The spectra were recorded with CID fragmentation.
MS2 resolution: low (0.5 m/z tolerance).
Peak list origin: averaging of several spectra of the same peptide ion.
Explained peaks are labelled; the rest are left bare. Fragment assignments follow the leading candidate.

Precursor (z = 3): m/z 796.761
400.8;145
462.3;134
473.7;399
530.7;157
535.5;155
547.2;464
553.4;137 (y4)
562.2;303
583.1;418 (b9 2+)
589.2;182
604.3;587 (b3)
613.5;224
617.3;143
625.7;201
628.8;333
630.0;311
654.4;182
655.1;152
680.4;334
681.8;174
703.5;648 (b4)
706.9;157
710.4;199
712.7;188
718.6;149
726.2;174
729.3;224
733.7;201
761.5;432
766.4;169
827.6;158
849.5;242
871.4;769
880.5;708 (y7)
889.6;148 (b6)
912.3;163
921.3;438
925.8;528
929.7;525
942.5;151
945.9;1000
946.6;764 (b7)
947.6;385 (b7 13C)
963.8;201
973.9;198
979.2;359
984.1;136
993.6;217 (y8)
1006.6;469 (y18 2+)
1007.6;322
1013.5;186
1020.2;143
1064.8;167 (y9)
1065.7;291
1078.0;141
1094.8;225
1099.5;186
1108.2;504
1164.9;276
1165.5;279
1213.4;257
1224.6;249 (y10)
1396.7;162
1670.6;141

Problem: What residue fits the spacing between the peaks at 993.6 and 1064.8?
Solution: Observed difference: 71.2. Matching residue: alanine (A). Residue mass: 71.0.

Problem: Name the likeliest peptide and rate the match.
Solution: [TMT6plex]-FVQVEGGFAC[Carbamidomethyl]ALDLVQHIR
Match probability: 99%
Not ruled out: none